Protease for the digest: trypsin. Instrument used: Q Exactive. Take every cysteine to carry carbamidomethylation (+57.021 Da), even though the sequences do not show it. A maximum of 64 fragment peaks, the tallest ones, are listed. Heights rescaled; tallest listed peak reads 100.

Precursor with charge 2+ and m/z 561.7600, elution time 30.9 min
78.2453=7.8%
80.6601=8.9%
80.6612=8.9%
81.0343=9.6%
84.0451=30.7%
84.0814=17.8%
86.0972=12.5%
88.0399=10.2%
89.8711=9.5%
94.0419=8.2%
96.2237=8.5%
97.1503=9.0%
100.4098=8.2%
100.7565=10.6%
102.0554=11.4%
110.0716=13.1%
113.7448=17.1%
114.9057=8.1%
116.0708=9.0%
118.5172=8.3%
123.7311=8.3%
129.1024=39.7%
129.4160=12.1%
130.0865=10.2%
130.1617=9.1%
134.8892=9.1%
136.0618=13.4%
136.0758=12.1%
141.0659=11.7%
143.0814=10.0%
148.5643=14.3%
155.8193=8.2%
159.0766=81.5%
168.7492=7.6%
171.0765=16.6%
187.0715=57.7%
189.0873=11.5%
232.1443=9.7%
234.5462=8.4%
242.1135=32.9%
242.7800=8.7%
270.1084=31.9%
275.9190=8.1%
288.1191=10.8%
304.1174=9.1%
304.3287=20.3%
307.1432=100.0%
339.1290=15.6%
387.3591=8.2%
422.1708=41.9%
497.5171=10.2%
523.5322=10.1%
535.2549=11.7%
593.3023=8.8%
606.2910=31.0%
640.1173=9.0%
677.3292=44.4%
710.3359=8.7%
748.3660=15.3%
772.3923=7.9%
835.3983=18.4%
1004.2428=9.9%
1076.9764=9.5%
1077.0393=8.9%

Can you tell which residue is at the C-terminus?
That is lysine (K).

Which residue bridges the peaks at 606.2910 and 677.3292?
The peaks are 71.0382 apart, matching alanine (A) with residue mass 71.0371.

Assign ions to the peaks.
y2 +CK at 307.1432 | y3 +D at 422.1708 | y4 +I at 535.2549 | y5 +A at 606.2910 | y6 +A at 677.3292 | y7 +A at 748.3660 | y8 +S at 835.3983 | b2 +DA at 187.0715 | b3 +T at 288.1191 | y1-H2O at 129.1024 | y1-NH3 at 130.0865 | b3-H2O at 270.1084 | a1 at 88.0399 | a2 at 159.0766 | AA internal at 143.0814 | TS-H2O internal at 171.0765 | TS internal at 189.0873 | imm. K-NH3 at 84.0814 | imm. L/I at 86.0972

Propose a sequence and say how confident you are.
1. DATSAAAIDCK (confidence 99%)

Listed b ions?
b2 and b3.

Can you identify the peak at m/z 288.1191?
The peak at m/z 288.1191 comes from b3, that is, the first 3 residues (DAT), charge 1+.